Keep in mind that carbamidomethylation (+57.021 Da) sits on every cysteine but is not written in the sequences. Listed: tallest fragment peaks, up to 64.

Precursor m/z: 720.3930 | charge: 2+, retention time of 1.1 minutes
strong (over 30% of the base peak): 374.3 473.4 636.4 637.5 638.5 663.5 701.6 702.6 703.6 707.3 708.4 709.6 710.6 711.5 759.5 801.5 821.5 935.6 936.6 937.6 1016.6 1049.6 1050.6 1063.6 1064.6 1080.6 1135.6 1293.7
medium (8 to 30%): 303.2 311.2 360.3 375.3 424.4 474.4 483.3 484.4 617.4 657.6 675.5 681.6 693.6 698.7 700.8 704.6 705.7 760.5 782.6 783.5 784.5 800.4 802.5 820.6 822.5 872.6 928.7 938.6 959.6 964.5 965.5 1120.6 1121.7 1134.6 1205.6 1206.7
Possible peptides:
1) [Delta:H(2)C(2)]-VANLGSLGDQVNVK - leaning, 75%
2) something unlisted - doubtful, 25%
Labelled peaks:
* 360.3 = y3 +NVK
* 702.6 = y6 +DQV
* 759.5 = y7 +G
* 872.6 = y8 +L
* 959.6 = y9 +S
* 1016.6 = y10 +G
* 311.2 = b3 +[Delta:H(2)C(2)]-VAN
* 424.4 = b4 +L
* 681.6 = b7 +GSL
* 1080.6 = b11
* 1293.7 = b13 +NV
* 964.5 = b10-NH3
* 1063.6 = b11-NH3
* 703.6 = y6 M+1
* 760.5 = y7 M+1

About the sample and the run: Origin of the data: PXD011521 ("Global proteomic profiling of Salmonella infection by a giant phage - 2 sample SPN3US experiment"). The proteins were cleaved with trypsin. Acquisition instrument: LTQ Orbitrap Velos. Fragment m/z values are accurate only to about 0.5.